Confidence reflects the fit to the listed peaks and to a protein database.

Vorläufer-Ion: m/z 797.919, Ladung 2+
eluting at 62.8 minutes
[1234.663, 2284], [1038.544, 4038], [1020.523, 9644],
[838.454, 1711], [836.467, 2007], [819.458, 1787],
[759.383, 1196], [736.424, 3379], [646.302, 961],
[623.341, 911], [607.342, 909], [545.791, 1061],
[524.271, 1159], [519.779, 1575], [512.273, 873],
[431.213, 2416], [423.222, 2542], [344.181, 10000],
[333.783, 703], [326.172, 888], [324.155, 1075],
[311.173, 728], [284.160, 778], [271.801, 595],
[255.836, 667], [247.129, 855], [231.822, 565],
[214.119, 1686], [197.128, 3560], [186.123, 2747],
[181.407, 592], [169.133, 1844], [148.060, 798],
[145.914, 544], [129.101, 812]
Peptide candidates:
1) NVPPEVTVLTNSPVE 99%
Mods: none
Formula: C70H115N17O25
Calculated monoisotopic mass: 1593.8250 Da
Share of listed intensity explained: 42%
Backbone bonds with an ion: 8 of 14
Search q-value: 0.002
Protein match: HLA class II histocompatibility antigen, DR alpha chain (HLA-DRA, P01903)
Position in protein: 109-123
Residues whose order the peaks leave open: N1-V2, P4-V8, T10-N11
Fragment ions: [(148.06, "y1+"), (186.12, "a2+"), (214.12, "b2+"), (247.13, "y2+"), (284.16, "internal-SPV"), (311.17, "b3+"), (324.16, "internal-PPE"), (326.17, "y3-H2O+"), (344.18, "y3+"), (423.22, "internal-VPPE"), (431.21, "y4+"), (524.27, "internal-PPEVT"), (623.34, "internal-PPEVTV"), (646.30, "y6+"), (759.38, "y7+")]

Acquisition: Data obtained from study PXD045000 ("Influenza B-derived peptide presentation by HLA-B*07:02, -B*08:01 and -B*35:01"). The sample was taken from Homo sapiens. The experiment did not involve protease digestion of the sample. Recorded on Q Exactive.